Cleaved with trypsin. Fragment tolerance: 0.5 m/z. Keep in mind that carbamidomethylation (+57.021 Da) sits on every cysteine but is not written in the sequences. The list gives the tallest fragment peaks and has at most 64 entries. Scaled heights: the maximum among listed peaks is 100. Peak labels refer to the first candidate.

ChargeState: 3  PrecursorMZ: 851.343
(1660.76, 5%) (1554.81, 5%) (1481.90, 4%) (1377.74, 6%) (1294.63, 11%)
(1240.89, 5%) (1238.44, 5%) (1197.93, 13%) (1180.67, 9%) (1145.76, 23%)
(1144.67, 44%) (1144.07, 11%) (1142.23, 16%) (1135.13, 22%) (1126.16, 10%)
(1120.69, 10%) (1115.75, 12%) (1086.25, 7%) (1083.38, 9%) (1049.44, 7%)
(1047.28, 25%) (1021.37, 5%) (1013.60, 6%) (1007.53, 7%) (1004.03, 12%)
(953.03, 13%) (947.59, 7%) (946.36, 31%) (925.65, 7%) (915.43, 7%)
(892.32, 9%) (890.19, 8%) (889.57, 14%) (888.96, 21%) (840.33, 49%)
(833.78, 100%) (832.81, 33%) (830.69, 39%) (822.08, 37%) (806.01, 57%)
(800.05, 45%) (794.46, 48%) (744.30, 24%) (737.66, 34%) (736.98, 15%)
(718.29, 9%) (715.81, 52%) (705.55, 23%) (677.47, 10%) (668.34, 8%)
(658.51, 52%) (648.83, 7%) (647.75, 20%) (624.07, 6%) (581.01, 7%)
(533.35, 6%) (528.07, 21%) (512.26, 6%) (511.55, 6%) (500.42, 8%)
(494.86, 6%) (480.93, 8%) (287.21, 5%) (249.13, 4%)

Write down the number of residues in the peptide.
23 residues long.

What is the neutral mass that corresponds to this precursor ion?
2551.007 Da = 3 × (m/z − 1.00728).

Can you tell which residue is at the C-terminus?
That is arginine (R).

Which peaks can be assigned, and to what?
- y6, 705.55
- y12++, 658.51
- y13++, 715.81
- y15, 1660.76
- y15++, 830.69
- y17++, 946.36
- y19++, 1047.28
- y20++, 1115.75
- y20+++, 744.30
- y21++, 1144.07
- y22+++, 806.01
- b8, 892.32
- b9, 1007.53
- b12, 1294.63
- b12++, 647.75
- b15+++, 528.07
- b18++, 953.03
- b19++, 1021.37
- b21++, 1120.69
- y15-H2O++, 822.08
- y21-H2O++, 1135.13
- b2-NH3, 249.13
- b17-H2O++, 915.43
- b22-H2O++, 1180.67

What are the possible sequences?
HQGHSDDDDDDGVSTEHGHQAHR [99%]

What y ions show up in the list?
y6, y12, y13, y15, y17, y19, y20, y21 and y22.